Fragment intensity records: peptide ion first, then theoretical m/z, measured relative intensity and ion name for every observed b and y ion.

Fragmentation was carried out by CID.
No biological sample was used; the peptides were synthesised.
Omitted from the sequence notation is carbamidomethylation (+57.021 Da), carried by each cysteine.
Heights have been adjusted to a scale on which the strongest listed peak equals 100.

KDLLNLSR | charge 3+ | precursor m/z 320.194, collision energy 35
ion at 88.063, 1 = y1^2+ / ion at 122.568, 1 = b2^2+ / ion at 175.119, 33 = y1 / ion at 179.110, 2 = b3^2+ / ion at 188.121, 17 = y3^2+ / ion at 235.652, 67 = b4^2+ / ion at 244.129, 3 = b2 / ion at 245.143, 67 = y4^2+ /
ion at 262.151, 100 = y2 / ion at 292.674, 57 = b5^2+ / ion at 349.216, 67 = b6^2+ / ion at 357.213, 71 = b3 / ion at 358.227, 15 = y6^2+ / ion at 375.235, 86 = y3 / ion at 392.732, 10 = b7^2+ / ion at 470.297, 87 = b4 /
ion at 489.278, 30 = y4 / ion at 584.340, 51 = b5 / ion at 602.362, 1 = y5 / ion at 697.424, 1 = b6

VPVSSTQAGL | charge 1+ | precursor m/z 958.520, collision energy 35
ion at 296.197, 1 = b3 / ion at 383.229, 5 = b4 / ion at 388.219, 7 = y4 / ion at 470.261, 6 = b5 / ion at 489.267, 7 = y5 / ion at 571.309, 9 = b6 / ion at 576.299, 5 = y6 / ion at 663.331, 39 = y7 /
ion at 699.367, 61 = b7 / ion at 762.399, 4 = y8 / ion at 770.404, 100 = b8 / ion at 827.426, 33 = b9 / ion at 859.452, 23 = y9

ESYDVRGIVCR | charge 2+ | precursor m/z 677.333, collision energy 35
ion at 217.082, 1 = b2 / ion at 335.150, 2 = y2 / ion at 380.716, 2 = y6^2+ / ion at 404.185, 1 = b7^2+ / ion at 430.250, 100 = y7^2+ / ion at 434.218, 4 = y3 / ion at 460.727, 1 = b8^2+ / ion at 487.764, 2 = y8^2+ /
ion at 495.172, 1 = b4 / ion at 510.261, 1 = b9^2+ / ion at 547.302, 1 = y4 / ion at 569.295, 1 = y9^2+ / ion at 590.277, 1 = b10^2+ / ion at 594.241, 1 = b5 / ion at 604.324, 15 = y5 / ion at 612.811, 22 = y10^2+ /
ion at 750.342, 3 = b6 / ion at 760.425, 1 = y6 / ion at 807.363, 1 = b7 / ion at 859.493, 1 = y7 / ion at 920.447, 1 = b8 / ion at 974.520, 1 = y8 / ion at 1019.516, 3 = b9 / ion at 1137.583, 1 = y9 /
ion at 1179.546, 3 = b10 / ion at 1224.615, 1 = y10

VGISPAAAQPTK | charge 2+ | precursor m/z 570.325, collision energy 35
ion at 248.160, 1 = y2 / ion at 270.181, 5 = b3 / ion at 343.695, 1 = y7^2+ / ion at 345.213, 16 = y3 / ion at 357.213, 18 = b4 / ion at 392.222, 18 = y8^2+ / ion at 435.738, 21 = y9^2+ / ion at 454.266, 2 = b5 /
ion at 473.272, 6 = y4 / ion at 492.280, 5 = y10^2+ / ion at 520.790, 3 = y11^2+ / ion at 525.303, 3 = b6 / ion at 544.309, 9 = y5 / ion at 596.340, 3 = b7 / ion at 615.346, 7 = y6 / ion at 667.377, 5 = b8 /
ion at 686.383, 6 = y7 / ion at 783.436, 100 = y8 / ion at 795.436, 15 = b9 / ion at 870.468, 47 = y9 / ion at 892.489, 1 = b10 / ion at 983.552, 2 = y10 / ion at 993.536, 2 = b11 / ion at 1040.573, 4 = y11

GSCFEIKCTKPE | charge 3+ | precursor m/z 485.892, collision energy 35
ion at 145.061, 2 = b2 / ion at 148.060, 1 = y1 / ion at 187.108, 1 = y3^2+ / ion at 237.632, 1 = y4^2+ / ion at 245.113, 5 = y2 / ion at 305.091, 3 = b3 / ion at 317.647, 3 = y5^2+ / ion at 373.208, 2 = y3 /
ion at 381.694, 16 = y6^2+ / ion at 411.694, 2 = b7^2+ / ion at 438.236, 100 = y7^2+ / ion at 452.160, 2 = b4 / ion at 474.256, 28 = y4 / ion at 502.758, 7 = y8^2+ / ion at 542.234, 1 = b9^2+ / ion at 576.292, 51 = y9^2+ /
ion at 581.202, 3 = b5 / ion at 606.281, 1 = b10^2+ / ion at 634.286, 8 = y5 / ion at 654.807, 4 = b11^2+ / ion at 656.307, 72 = y10^2+ / ion at 694.286, 4 = b6 / ion at 699.823, 1 = y11^2+ / ion at 762.381, 1 = y6 /
ion at 822.381, 1 = b7 / ion at 875.466, 1 = y7 / ion at 982.412, 1 = b8 / ion at 1004.508, 1 = y8 / ion at 1083.460, 1 = b9

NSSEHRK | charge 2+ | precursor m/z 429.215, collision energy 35
ion at 147.113, 8 = y1 / ion at 202.082, 37 = b2 / ion at 278.112, 1 = b5^2+ / ion at 285.161, 10 = y4^2+ / ion at 289.114, 5 = b3 / ion at 303.214, 44 = y2 / ion at 328.677, 74 = y5^2+ / ion at 356.162, 27 = b6^2+ /
ion at 372.193, 100 = y6^2+ / ion at 418.157, 11 = b4 / ion at 440.273, 71 = y3 / ion at 555.216, 28 = b5 / ion at 569.315, 43 = y4 / ion at 656.347, 79 = y5 / ion at 711.317, 26 = b6 / ion at 743.379, 6 = y6

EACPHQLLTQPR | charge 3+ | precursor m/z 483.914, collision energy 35
ion at 136.589, 1 = y2^2+ / ion at 175.119, 3 = y1 / ion at 201.087, 3 = b2 / ion at 251.143, 10 = y4^2+ / ion at 272.172, 19 = y2 / ion at 298.118, 2 = b5^2+ / ion at 307.685, 4 = y5^2+ / ion at 361.118, 2 = b3 /
ion at 362.148, 3 = b6^2+ / ion at 364.227, 2 = y6^2+ / ion at 400.230, 14 = y3 / ion at 428.256, 4 = y7^2+ / ion at 458.170, 4 = b4 / ion at 475.232, 29 = b8^2+ / ion at 496.785, 9 = y8^2+ / ion at 501.278, 67 = y4 /
ion at 525.755, 3 = b9^2+ / ion at 545.312, 100 = y9^2+ / ion at 595.229, 2 = b5 / ion at 614.362, 13 = y5 / ion at 625.327, 12 = y10^2+ / ion at 638.311, 1 = b11^2+ / ion at 660.846, 3 = y11^2+ / ion at 723.288, 2 = b6 /
ion at 727.446, 1 = y6 / ion at 836.372, 1 = b7 / ion at 855.505, 1 = y7 / ion at 949.456, 1 = b8